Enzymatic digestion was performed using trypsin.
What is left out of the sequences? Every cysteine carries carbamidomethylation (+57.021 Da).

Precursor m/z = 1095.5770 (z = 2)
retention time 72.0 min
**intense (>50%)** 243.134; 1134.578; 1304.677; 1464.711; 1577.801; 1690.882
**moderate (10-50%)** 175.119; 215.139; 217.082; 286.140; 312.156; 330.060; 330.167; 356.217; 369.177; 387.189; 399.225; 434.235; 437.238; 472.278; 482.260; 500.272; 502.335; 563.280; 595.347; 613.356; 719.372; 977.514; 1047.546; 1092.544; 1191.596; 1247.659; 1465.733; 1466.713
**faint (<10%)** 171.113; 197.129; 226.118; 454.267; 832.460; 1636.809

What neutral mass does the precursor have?
First m/z − 1.00728, then × 2: 2189.139 Da.

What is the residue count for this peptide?
It has 21 residues.

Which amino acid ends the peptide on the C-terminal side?
R (arginine).

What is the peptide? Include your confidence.
GIDTIILCGISTNIGVESTAR 99%

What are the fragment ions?
171.11: b2 | 175.12: y1 | 197.13: internal-TI-H2O | 215.14: internal-TI | 217.08: internal-DT | 286.14: b3 | 312.16: internal-IDT-H2O | 330.17: internal-IDT | 369.18: b4-H2O | 387.19: b4 | 399.23: internal-IGVE | 434.24: y4 | 472.28: a5 | 482.26: b5-H2O | 500.27: b5 | 563.28: y5 | 595.35: b6-H2O | 613.36: b6 | 719.37: y7 | 832.46: y8 | 1047.55: y10 | 1134.58: y11 | 1247.66: y12 | 1304.68: y13 | 1464.71: y14 | 1577.80: y15 | 1690.88: y16